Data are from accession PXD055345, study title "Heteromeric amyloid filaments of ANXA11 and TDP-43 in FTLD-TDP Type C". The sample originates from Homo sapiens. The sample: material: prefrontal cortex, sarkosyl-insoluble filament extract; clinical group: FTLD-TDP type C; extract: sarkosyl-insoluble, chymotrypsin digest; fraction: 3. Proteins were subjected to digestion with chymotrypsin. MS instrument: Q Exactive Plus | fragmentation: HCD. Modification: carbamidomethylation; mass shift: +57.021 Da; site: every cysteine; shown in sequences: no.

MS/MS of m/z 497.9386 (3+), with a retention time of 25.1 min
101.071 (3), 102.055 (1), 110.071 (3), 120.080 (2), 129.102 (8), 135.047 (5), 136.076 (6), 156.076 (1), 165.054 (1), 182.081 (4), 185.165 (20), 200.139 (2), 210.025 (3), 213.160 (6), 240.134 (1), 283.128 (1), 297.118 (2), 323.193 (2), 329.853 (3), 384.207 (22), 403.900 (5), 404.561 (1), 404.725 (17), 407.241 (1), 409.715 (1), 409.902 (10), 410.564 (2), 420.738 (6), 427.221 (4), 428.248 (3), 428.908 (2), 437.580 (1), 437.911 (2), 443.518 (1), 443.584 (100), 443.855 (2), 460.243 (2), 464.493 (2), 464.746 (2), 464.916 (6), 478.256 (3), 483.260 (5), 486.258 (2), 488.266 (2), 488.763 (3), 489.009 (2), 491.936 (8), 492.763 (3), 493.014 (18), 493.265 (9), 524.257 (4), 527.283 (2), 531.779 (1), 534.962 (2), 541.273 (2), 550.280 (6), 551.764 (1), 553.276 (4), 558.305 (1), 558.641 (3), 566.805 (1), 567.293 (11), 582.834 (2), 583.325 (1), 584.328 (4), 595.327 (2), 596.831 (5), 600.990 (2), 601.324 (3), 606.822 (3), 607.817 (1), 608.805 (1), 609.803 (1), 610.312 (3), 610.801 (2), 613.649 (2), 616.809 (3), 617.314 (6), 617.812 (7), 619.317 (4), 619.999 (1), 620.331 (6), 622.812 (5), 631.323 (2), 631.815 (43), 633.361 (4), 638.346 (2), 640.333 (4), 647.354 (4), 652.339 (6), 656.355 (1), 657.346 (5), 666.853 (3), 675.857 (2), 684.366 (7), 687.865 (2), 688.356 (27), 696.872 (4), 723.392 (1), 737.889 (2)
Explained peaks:
182.08 → y1 +Y
283.13 → y2 +T
553.28 → y5 +GGR
652.34 → y6 +V
404.73 → y7^2 +R
384.21 → y10^3 +ARD
640.33 → y11^2 +E
427.22 → y11^3
696.87 → y12^2 +L
464.92 → y12^3
213.16 → b2 +VL
684.37 → b6
420.74 → b7^2 +R
531.78 → y9-NH3^2
566.81 → y10-H2O^2
567.29 → y10-NH3^2
631.32 → y11-H2O^2
631.82 → y11-NH3^2
687.87 → y12-H2O^2
688.36 → y12-NH3^2
596.83 → b11-NH3^2
647.35 → b12-NH3^2
185.17 → a2
491.94 → precursor-H2O^3
102.06 → immonium E
136.08 → immonium Y
Leading candidate: VLEARDRVGGRTY
Match probability: 0.99
Modifications: none
Monoisotopic mass: 1490.7954 Da
Precursor mass error: -0.9 ppm
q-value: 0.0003
Residues whose order the peaks leave open: A4-D6, G9-R11